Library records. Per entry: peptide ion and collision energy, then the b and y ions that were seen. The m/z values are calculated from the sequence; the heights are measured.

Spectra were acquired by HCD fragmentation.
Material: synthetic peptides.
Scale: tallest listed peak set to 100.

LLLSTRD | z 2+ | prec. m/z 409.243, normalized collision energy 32
227.175 <16> b2
290.146 <1> y2
391.194 <4> y3
478.226 <37> y4
591.310 <100> y5
704.394 <21> y6

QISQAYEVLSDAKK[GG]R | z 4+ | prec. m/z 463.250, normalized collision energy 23
242.150 <2> b2
308.698 <2> y4 2+
311.182 <2> y7 3+
329.182 <1> b3
344.205 <3> y8 3+
366.212 <2> y5 2+
409.728 <19> y6 2+
441.574 <9> y10 3+
457.241 <11> b4
466.270 <50> y7 2+
515.804 <65> y8 2+
528.278 <42> b5
536.950 <2> y13 3+
580.325 <100> y9 2+
616.389 <2> y4
661.857 <23> y10 2+
691.341 <6> b6
697.375 <6> y11 2+
731.416 <1> y5
818.448 <4> y6
820.384 <6> b7
931.532 <1> y7

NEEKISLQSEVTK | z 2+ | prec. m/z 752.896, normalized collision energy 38
147.113 <37> y1
244.093 <100> b2
248.160 <80> y2
347.229 <31> y3
373.135 <54> b3
476.271 <15> y4
563.304 <40> y5
614.314 <33> b5
691.362 <21> y6
701.346 <14> b6
804.446 <20> y7
891.478 <79> y8
1004.562 <47> y9
1132.657 <20> y10
1158.564 <5> b10

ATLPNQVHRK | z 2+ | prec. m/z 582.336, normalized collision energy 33
173.092 <10> b2
303.214 <9> y2
391.225 <4> y6 2+
431.233 <12> b8 2+
439.751 <94> y7 2+
496.293 <23> y8 2+
539.341 <9> y4
667.400 <9> y5
781.443 <13> y6
861.458 <9> b8
878.495 <100> y7
991.580 <8> y8

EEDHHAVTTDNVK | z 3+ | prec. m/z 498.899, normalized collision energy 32
147.113 <35> y1
246.181 <11> y2
259.092 <5> b2
324.622 <3> b5 2+
360.141 <12> b6 2+
360.224 <17> y3
460.199 <3> b8 2+
475.251 <15> y4
492.759 <7> y9 2+
511.178 <6> b4
561.289 <11> y10 2+
568.236 <9> b10 2+
576.299 <39> y5
618.802 <7> y11 2+
625.258 <4> b11 2+
648.237 <8> b5
677.346 <100> y6
683.323 <5> y12 2+
719.274 <10> b6
776.415 <22> y7
818.343 <3> b7
847.452 <14> y8
984.511 <3> y9

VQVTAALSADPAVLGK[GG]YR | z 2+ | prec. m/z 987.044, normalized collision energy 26
175.119 <3> y1
228.134 <22> b2
327.203 <11> b3
338.182 <5> y2
428.250 <8> b4
499.287 <11> b5
570.325 <27> b6
580.320 <2> y3
637.342 <19> y4
683.409 <28> b7
737.904 <2> y13 2+
750.426 <23> y5
770.441 <9> b8
773.423 <2> y14 2+
823.947 <9> y15 2+
841.478 <6> b9
849.494 <4> y6
873.481 <10> y16 2+
920.531 <2> y7
937.510 <2> y17 2+
956.505 <16> b10
1017.584 <100> y8
1132.611 <46> y9
1203.648 <42> y10
1223.663 <4> b13
1290.680 <84> y11
1403.764 <41> y12
1474.801 <32> y13
1545.838 <10> y14
1646.886 <12> y15
1745.954 <3> y16

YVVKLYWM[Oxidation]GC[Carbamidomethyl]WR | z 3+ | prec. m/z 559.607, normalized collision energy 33
175.119 <18> y1
263.139 <43> b2
361.198 <10> y2
362.207 <4> b3
456.186 <6> y6 2+
521.229 <10> y3
578.250 <100> y4
658.307 <45> y9 2+
658.812 <24> b10 2+
707.842 <57> y10 2+
725.286 <33> y5
757.376 <14> y11 2+
766.450 <10> b6
911.365 <35> y6
952.529 <6> b7
1074.428 <41> y7
1187.512 <41> y8

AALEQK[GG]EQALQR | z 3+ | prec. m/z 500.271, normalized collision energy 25
143.081 <32> b2
175.119 <12> y1
208.634 <2> y3 2+
256.166 <15> b3
303.178 <22> y2
308.182 <3> y5 2+
372.704 <2> y6 2+
378.206 <5> b6 2+
385.208 <7> b4
416.262 <37> y3
442.727 <5> b7 2+
487.299 <63> y4
493.773 <18> y7 2+
506.757 <5> b8 2+
513.267 <5> b5
542.275 <2> b9 2+
557.802 <31> y8 2+
615.357 <41> y5
622.323 <36> y9 2+
678.865 <100> y10 2+
714.384 <22> y11 2+
744.400 <26> y6
755.405 <9> b6
884.447 <6> b7
986.538 <9> y7
1114.596 <2> y8

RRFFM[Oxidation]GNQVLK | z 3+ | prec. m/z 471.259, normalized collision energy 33
147.113 <30> y1
157.108 <1> b2 2+
260.197 <14> y2
359.265 <2> y3
377.694 <2> b5 2+
406.205 <2> b6 2+
463.227 <30> b7 2+
527.256 <100> b8 2+
576.790 <30> b9 2+
633.332 <8> b10 2+
658.388 <3> y6

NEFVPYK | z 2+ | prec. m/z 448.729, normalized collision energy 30
147.113 <13> y1
244.093 <12> b2
310.176 <13> y2
391.161 <7> b3
407.229 <100> y3
506.297 <22> y4
653.366 <13> y5
782.408 <3> y6

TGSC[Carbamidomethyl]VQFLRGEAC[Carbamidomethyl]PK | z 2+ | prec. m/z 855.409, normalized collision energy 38
147.113 <37> y1
159.076 <24> b2
244.166 <100> y2
246.108 <9> b3
404.196 <10> y3
406.139 <12> b4
475.233 <8> y4
661.297 <10> y6
804.885 <9> y14 2+
817.398 <14> y7
930.483 <8> y8
1049.520 <9> b9
1077.551 <26> y9
1205.609 <33> y10
1235.584 <26> b11
1304.678 <13> y11
1306.621 <16> b12
1466.651 <20> b13

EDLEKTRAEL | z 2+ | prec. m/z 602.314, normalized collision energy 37
132.102 <8> y1
245.077 <68> b2
332.182 <1> y3
358.161 <12> b3
359.216 <8> y6 2+
423.738 <12> y7 2+
436.727 <4> b7 2+
472.246 <6> b8 2+
480.280 <19> y8 2+
487.203 <2> b4
488.283 <18> y4
536.767 <20> b9 2+
537.793 <15> y9 2+
589.330 <79> y5
717.425 <100> y6
846.468 <85> y7
872.447 <1> b7
943.484 <2> b8
959.552 <21> y8
1072.527 <2> b9
1074.579 <5> y9